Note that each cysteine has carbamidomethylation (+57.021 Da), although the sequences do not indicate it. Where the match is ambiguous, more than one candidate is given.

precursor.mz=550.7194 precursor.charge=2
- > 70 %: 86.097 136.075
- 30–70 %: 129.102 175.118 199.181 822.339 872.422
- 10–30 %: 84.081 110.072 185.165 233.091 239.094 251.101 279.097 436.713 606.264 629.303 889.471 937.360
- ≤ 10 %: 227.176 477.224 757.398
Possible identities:
1. YDSEEACAR: near certain
PTMs: only the fixed ones
Formula: C43H65N13O19S
Monoisotopic mass: 1099.4240 Da
Mass error: +0.2 ppm
Explained intensity: 41%
Backbone bonds with an ion: 5 of 8
Measured neutral mass: 1099.424 Da
Fragment assignments:
Y immonium	136.075
y_1	175.118
a_2	251.101
b_2	279.097
y_4	477.224
y_5	606.264
y_7	822.339
y_8	937.360

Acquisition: organism=Pseudomonas putida KT2440. Sample details: strain: PaW85 (KT2440 isogenic); material: whole cells; genotype: truA deletion; medium: M9 glucose + casamino acids; time: mid-log phase. Protease: trypsin. The experiment used LTQ Orbitrap XL as its mass spectrometer.